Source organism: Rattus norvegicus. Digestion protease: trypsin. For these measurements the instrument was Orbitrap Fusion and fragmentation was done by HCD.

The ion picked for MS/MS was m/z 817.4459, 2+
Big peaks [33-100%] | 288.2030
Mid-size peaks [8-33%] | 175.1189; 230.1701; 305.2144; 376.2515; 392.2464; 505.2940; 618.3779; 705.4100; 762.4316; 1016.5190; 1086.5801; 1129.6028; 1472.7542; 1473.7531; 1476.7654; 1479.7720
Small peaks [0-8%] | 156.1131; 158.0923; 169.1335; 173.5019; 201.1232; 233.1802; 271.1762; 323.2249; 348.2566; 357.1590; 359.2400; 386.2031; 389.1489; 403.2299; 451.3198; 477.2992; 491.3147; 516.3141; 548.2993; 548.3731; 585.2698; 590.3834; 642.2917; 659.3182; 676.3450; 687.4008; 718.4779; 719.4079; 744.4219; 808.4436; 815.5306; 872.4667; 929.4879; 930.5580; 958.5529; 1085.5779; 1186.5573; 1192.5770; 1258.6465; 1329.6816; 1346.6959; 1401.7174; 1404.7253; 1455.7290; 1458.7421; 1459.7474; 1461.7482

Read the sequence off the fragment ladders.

The neutral mass of the precursor (m/z 817.4459, 2+) is 1632.877 Da.

y ladder, starting at 19.018 for water plus a proton, read from the C-terminus:
y1 175.1189: +156.1011 = R
y2 288.2030: +113.0841 = L/I
y3 403.2299: +115.0269 = D
y4 516.3141: +113.0842 = L/I
y5 676.3450: +160.0309 = C(+57.02)
y7 872.4667: +196.1217 = possibly P + V (order not shown)
y8 929.4879: +57.0212 = G
y9 1016.5190: +87.0311 = S
y10 1129.6028: +113.0838 = L/I
y11 1258.6465: +129.0437 = E
Subtract the last y ion from the whole peptide (MH+): 375.24 = A with the terminal +304.21

b ions read from the N-terminal end; the starting point is a proton (1.007):
b1 376.2515: +375.2442 = A with the terminal +304.21
b2 505.2940: +129.0425 = E
b3 618.3779: +113.0839 = L/I
b4 705.4100: +87.0321 = S
b5 762.4316: +57.0216 = G
b7 958.5529: +196.1213 = possibly P + V (order not shown)
b 1346.6959: +388.1430 = residues not identified by this step
How far from the last b ion to MH+ minus water? 269.18 = possibly L/I + R (order not shown)

So far the sequence reads (tmtpro)-AELSG<196.1213>C(cam)LDLR, with masses in place of the unread parts. Read L as L or I.

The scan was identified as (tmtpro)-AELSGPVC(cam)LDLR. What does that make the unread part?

196.1213 Da is PV, whose residues add up to 196.121.
The peptide's calculated mass is 1632.883 Da.

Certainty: 0.99
Peak annotations:
y1+: 175.1189
y2+: 288.2030
y3+: 403.2299
y4+: 516.3141
y5+: 676.3450
y7+: 872.4667
y8+: 929.4879
y9+: 1016.5190
y10+: 1129.6028
y11+: 1258.6465
b1+: 376.2515
b2+: 505.2940
b3+: 618.3779
b4+: 705.4100
b5+: 762.4316
b7+: 958.5529
b10+: 1346.6959
y1-NH3+: 158.0923
y2-NH3+: 271.1762
y3-NH3+: 386.2031
y5-NH3+: 659.3182
b4-H2O+: 687.4008
b5-H2O+: 744.4219
a1+: 348.2566
a2+: 477.2992
a3+: 590.3834
a7+: 930.5580
precursor-H2O++: 808.4436
int. LS: 201.1232
int. PVC(cam): 357.1590
int. C(cam)LD: 389.1489
int. PVC(cam)LD: 585.2698
tag ion: 305.2144